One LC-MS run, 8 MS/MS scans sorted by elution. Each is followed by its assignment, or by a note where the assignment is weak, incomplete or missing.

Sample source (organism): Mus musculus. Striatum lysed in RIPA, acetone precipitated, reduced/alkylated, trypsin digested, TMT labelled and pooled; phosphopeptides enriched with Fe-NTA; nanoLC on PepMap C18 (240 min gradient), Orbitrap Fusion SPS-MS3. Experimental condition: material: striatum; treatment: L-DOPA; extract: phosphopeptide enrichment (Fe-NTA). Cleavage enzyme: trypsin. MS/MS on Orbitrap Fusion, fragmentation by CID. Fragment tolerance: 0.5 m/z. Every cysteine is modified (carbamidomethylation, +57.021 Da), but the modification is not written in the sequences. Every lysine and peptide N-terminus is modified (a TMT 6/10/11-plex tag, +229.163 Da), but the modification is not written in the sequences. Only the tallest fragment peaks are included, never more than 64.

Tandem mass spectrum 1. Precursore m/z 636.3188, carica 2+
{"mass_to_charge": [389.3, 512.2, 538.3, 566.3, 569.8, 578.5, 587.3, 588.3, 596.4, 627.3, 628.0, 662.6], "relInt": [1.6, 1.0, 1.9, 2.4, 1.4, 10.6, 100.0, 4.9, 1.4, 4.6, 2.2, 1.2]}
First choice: RGS[Phospho]SGETLR (70%) / RGSS[Phospho]GETLR (15%) / something unlisted (15%)
Ions assigned (top candidate): 512.2 [b3-H3PO4]; 587.3 [prec-H3PO4++]; 627.3 [prec-H2O++]

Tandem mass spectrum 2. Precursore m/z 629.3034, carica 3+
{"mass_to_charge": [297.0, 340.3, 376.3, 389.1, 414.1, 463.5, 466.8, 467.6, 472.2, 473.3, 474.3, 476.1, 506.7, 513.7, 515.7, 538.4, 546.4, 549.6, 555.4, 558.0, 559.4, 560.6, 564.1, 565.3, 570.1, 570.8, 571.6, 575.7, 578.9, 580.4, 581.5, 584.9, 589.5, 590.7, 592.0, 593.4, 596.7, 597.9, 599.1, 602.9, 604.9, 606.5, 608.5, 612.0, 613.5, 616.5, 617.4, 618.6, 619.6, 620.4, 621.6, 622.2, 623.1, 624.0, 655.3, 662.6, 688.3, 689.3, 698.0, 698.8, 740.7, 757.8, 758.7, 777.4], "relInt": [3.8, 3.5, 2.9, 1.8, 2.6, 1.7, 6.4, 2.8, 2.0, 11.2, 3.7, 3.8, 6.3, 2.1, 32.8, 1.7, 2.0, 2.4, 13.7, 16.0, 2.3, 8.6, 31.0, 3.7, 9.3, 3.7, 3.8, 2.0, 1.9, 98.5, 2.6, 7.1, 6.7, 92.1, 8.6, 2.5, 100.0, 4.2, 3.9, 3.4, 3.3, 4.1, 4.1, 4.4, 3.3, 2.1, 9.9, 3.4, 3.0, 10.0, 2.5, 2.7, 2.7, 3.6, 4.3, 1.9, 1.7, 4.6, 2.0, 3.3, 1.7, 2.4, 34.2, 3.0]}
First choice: RHSS[Phospho]PSS[Phospho]PTSPK (60%) / RHS[Phospho]SPSS[Phospho]PTSPK (25%) / RHSS[Phospho]PS[Phospho]SPTSPK (10%)
Ions assigned (top candidate): 515.7 [b7-H3PO4++]; 555.4 [y8++]; 560.6 [y3]; 596.7 [prec-H3PO4+++]; 758.7 [y5]

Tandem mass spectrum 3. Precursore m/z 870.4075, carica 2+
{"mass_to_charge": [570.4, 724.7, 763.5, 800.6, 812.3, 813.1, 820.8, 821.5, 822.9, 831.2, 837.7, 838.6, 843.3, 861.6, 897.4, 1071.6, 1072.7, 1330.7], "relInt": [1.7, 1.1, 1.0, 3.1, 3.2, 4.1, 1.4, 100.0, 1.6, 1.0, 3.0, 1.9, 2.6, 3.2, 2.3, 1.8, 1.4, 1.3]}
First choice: ALS[Phospho]FDNRGEEHR (90%)
Elemental formula: C67[13C]4H112N22[15N]O26P | Theoretical neutral mass: 1738.7991 Da
Ions assigned: 821.5 [prec-H3PO4++]; 843.3 [b5]; 861.6 [prec-H2O++]; 897.4 [y7]; 1330.7 [b10-H3PO4]

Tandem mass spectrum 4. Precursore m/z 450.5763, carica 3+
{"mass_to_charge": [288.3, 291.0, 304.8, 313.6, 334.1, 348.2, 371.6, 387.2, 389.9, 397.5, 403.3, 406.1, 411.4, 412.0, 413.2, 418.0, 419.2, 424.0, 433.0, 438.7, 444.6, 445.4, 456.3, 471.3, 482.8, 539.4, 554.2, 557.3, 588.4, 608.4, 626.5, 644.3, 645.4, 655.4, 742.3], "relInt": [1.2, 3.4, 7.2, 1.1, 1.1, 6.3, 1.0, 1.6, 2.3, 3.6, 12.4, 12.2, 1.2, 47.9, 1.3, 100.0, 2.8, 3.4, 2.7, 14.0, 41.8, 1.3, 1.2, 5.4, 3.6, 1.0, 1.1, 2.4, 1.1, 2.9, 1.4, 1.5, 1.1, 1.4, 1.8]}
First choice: LQHSTS[Phospho]VLR (55%) / LQHST[Phospho]SVLR (40%)
Ions assigned (top candidate): 304.8 [b3++]; 348.2 [b4++]; 389.9 [b5-H2O++]; 418.0 [prec-H3PO4+++]; 444.6 [prec-H2O+++]; 456.3 [y4-H3PO4]; 471.3 [b2]; 482.8 [b7-H3PO4++]; 557.3 [y5-H3PO4]; 608.4 [b3]; 655.4 [y5]

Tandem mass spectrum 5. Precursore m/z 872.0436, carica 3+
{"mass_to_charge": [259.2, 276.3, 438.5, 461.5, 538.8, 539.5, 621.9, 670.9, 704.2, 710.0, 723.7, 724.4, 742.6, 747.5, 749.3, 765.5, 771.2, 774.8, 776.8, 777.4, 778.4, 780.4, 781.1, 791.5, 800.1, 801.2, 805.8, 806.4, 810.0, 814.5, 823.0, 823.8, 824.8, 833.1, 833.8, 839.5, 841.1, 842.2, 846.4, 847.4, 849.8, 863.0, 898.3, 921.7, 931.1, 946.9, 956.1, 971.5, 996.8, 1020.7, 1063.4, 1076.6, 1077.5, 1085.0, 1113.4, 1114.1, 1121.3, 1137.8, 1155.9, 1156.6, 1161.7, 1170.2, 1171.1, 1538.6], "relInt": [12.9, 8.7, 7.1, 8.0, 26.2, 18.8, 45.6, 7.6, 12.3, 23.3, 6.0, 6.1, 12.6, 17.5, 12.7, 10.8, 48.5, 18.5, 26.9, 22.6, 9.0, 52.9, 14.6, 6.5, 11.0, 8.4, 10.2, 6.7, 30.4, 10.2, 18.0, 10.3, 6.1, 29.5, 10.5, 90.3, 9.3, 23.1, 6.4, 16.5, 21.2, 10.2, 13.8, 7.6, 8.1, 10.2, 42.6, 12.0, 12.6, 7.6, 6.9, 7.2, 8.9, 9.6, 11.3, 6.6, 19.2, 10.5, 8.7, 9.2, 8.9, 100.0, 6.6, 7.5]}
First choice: SQHSNHRPS[Phospho]PDQDDEEGIWA (75%) / S[Phospho]QHSNHRPSPDQDDEEGIWA (20%)
Ions assigned (top candidate): 276.3 [y2]; 538.8 [b7++]; 621.9 [b9-H3PO4++]; 704.2 [y6]; 723.7 [b16+++]; 776.8 [b11++]; 780.4 [b18+++]; 810.0 [b19-H3PO4+++]; 839.5 [prec-H3PO4+++]; 841.1 [b12++]; 849.8 [b13-H3PO4++]; 898.3 [b13++]; 946.9 [b14-H2O++]; 956.1 [b14++]; 971.5 [b15-H3PO4++]; 1020.7 [b15++]; 1085.0 [b16++]; 1113.4 [b17++]; 1121.3 [b18-H3PO4++]; 1156.6 [b8-NH3]; 1170.2 [b18++]; 1538.6 [y13]

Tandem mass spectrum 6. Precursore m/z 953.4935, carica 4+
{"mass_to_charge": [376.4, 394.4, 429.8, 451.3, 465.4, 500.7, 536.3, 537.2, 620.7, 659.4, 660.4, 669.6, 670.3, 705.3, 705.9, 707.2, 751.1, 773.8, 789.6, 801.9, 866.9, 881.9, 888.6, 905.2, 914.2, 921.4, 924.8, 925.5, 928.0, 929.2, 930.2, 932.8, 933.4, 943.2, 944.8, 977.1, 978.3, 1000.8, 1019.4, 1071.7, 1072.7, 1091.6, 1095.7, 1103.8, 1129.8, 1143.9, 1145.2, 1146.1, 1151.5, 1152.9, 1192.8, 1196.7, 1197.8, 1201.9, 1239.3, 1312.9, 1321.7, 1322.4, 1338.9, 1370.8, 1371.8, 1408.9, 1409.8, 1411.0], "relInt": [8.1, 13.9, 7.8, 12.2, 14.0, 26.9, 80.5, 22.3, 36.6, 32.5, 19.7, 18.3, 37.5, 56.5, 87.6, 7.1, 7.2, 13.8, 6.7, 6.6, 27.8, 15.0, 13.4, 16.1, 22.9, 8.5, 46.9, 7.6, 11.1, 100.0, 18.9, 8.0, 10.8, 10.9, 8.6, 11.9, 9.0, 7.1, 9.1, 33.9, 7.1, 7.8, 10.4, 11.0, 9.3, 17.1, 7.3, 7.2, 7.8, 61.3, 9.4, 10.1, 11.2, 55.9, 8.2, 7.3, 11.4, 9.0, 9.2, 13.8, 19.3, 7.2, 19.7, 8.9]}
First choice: KAEAAAAPAVAPGPAQPGHVS[Phospho]PTPATTS[Phospho]PGEK (45%) / KAEAAAAPAVAPGPAQPGHVSPT[Phospho]PATTS[Phospho]PGEK (30%) / something unlisted (25%)
Ions assigned (top candidate): 376.4 [y1]; 394.4 [b3++]; 429.8 [b4++]; 465.4 [b5++]; 500.7 [b6++]; 536.3 [b7++]; 620.7 [b9++]; 659.4 [y4]; 670.3 [b10++]; 705.9 [b11++]; 905.2 [b24+++ or y26-H3PO4+++]; 914.2 [y25+++]; 929.2 [prec-H3PO4++++]; 1000.8 [b6]; 1071.7 [b7]; 1072.7 [b7 isotope]; 1151.5 [b8-NH3]; 1152.9 [y20++]; 1196.7 [y9]; 1201.9 [y21++]; 1321.7 [y25-H3PO4++ or b10-NH3]; 1322.4 [y24++]; 1338.9 [b10]; 1370.8 [y25++]; 1409.8 [b11]; 1411.0 [b11 isotope]

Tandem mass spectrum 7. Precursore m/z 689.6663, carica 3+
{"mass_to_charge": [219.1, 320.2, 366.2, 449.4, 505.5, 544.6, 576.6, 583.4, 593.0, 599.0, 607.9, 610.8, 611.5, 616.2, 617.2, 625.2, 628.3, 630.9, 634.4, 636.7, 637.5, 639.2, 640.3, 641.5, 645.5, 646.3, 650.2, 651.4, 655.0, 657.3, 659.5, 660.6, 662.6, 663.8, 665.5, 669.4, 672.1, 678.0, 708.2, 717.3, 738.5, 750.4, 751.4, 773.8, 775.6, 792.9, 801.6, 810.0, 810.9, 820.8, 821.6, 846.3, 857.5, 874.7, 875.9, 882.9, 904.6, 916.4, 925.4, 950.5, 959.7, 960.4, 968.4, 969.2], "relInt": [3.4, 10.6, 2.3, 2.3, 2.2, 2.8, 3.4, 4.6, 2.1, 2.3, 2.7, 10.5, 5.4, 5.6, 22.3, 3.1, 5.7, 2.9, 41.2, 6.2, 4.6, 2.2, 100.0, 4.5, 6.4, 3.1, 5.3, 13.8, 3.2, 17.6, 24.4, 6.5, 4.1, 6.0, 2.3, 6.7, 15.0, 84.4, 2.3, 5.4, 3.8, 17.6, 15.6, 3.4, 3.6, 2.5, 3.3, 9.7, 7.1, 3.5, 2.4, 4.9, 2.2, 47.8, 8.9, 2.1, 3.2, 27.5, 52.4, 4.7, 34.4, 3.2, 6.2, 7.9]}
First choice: SATSSSPGS[Phospho]PIHSLETSL (65%) / SATSSSPGSPLHS[Phospho]LETSL (20%) / SATSSSPGSPIHS[Phospho]LETSL (10%)
Ions assigned (top candidate): 219.1 [y2]; 320.2 [y3]; 610.8 [y11++]; 657.3 [prec-H3PO4+++]; 659.5 [y12++]; 750.4 [b6]; 810.0 [b14++]; 874.7 [b15++]; 904.6 [b8]; 916.4 [b16-H2O++ or b16-NH3++]; 959.7 [b17-H2O++]

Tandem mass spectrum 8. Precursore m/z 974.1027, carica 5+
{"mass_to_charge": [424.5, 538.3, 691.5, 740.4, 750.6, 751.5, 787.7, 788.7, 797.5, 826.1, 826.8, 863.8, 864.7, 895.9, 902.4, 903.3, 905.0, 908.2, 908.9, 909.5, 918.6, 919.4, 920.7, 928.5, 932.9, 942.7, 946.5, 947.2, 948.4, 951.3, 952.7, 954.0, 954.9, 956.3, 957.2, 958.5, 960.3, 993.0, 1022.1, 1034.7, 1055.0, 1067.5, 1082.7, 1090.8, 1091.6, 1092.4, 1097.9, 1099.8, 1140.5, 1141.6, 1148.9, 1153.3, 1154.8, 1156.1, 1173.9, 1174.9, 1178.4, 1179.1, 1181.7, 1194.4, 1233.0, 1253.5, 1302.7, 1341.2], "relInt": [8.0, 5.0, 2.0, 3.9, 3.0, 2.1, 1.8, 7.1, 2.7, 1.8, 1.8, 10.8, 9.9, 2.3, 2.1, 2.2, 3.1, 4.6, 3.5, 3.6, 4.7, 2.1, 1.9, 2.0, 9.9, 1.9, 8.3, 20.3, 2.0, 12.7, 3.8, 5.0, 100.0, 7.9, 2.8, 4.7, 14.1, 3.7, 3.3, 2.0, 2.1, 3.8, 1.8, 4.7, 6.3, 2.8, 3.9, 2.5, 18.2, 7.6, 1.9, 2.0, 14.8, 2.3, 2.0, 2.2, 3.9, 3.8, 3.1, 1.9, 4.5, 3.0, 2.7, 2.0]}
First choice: GSYMEVEDNRS[Phospho]QVETEDLILKPGVVHVIDIDRGEEK (75%) / GSYMEVEDNRSQVET[Phospho]EDLILKPGVVHVIDIDRGEEK (10%) / something unlisted (15%)
Ions assigned (top candidate): 740.4 [b11-H3PO4++]; 797.5 [b5]; 863.8 [y19+++]; 918.6 [b14-H3PO4++]; 946.5 [y15++]; 954.9 [prec-H3PO4^5]; 1140.5 [b8]; 1141.6 [b8 isotope]; 1181.7 [y17++]